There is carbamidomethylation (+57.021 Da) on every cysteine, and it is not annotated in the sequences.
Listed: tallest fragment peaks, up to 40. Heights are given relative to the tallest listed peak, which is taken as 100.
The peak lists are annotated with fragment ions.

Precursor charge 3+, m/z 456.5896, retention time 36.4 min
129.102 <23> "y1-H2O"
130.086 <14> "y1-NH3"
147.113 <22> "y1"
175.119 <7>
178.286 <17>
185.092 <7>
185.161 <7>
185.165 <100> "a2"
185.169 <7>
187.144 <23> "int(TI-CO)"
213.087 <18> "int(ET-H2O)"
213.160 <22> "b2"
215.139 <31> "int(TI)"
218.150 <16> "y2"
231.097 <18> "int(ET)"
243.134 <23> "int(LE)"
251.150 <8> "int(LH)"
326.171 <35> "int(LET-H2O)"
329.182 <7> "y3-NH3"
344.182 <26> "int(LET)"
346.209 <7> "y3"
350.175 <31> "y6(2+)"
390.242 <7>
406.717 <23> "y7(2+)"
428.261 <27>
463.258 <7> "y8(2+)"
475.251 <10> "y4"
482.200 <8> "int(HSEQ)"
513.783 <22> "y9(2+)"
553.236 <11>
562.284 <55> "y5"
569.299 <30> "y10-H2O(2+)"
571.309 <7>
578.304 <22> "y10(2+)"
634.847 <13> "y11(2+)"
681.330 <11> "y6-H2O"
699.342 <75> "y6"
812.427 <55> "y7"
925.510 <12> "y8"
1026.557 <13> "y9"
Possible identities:
- VLETILHSEQAK	near certain
Modified residues: none | Elemental formula: C60H102N16O20 | Monoisotopic mass: 1366.7456 Da | Bond coverage: 11 of 11 | From protein: Selenide, water dikinase (selD, P66794) | Measured neutral mass: 1366.747 Da

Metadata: In terms of species, the sample is from Escherichia coli. Protein digestion was performed with trypsin. The mass spectrometer was Orbitrap Fusion Lumos.